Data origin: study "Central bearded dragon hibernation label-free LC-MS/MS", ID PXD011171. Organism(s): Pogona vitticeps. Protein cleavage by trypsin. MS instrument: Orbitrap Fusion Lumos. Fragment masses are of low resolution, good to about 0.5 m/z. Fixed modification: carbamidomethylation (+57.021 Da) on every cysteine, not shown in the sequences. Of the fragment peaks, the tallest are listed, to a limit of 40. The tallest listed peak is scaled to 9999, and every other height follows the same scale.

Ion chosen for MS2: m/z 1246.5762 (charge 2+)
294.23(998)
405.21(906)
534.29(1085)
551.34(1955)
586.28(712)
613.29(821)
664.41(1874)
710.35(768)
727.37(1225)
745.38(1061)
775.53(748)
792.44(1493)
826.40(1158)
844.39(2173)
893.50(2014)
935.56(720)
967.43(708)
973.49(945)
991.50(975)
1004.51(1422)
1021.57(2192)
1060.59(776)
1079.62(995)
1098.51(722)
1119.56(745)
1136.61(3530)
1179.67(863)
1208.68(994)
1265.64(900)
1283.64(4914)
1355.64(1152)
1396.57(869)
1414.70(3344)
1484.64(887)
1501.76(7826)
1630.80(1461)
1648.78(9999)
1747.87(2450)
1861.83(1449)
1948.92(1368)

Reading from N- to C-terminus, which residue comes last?
Lysine, K.

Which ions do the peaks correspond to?
294.23 [y(2)] | 551.34 [y(4)] | 664.41 [y(5)] | 792.44 [y(6)] | 893.50 [y(7)] | 1021.57 [y(8)] | 1136.61 [y(9)] | 1283.64 [y(10)] | 1414.70 [y(11)] | 1501.76 [y(12)] | 1648.78 [y(13)] | 1747.87 [y(14)] | 1861.83 [y(15)] | 1948.92 [y(16)] | 745.38 [b(9)] | 844.39 [b(10)] | 991.50 [b(11)] | 405.21 [y(3)-H2O] | 534.29 [y(4)-NH3] | 775.53 [y(6)-NH3] | 1004.51 [y(8)-NH3] | 1119.56 [y(9)-NH3] | 1265.64 [y(10)-H2O] | 1484.64 [y(12)-NH3] | 1630.80 [y(13)-H2O] | 613.29 [b(8)-H2O] | 727.37 [b(9)-H2O] | 826.40 [b(10)-H2O] | 973.49 [b(11)-H2O] | 1060.59 [b(12)-H2O]

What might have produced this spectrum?
AAAEGGSSNVFSMFDQTQIQEFK (0.99)

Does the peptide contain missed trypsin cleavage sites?
Missed sites: 0.

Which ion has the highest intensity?
The ion y(13) accounts for m/z 1648.78: the last 13 residues (FSMFDQTQIQEFK), charge 1+.